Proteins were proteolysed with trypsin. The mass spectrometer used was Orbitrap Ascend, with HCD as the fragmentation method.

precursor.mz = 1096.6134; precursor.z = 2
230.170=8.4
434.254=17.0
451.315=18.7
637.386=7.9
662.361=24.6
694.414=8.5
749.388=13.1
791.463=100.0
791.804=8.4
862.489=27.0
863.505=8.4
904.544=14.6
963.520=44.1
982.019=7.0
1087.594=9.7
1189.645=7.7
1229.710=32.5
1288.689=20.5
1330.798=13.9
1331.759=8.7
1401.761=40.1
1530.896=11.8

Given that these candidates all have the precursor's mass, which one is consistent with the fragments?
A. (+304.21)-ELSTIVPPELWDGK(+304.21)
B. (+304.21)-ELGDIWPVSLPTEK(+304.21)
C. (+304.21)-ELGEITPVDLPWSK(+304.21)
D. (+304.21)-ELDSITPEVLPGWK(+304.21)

Option D. Matched b and y ions by option: 2 for A, 2 for B, 2 for C and 13 for D.

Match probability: 0.99
Assigned peaks:
ion	m/z
y1 +K(+304.21)	451.315
y2 +W	637.386
y3 +G	694.414
y4 +P	791.463
y5 +L	904.544
y8 +PEV	1229.710
y11 +SIT	1530.896
b1 +(+304.21)-E	434.254
b3 +LD	662.361
b4 +S	749.388
b5 +I	862.489
b6 +T	963.520
b9 +PEV	1288.689
b10 +L	1401.761
precursor-18^2+	1087.594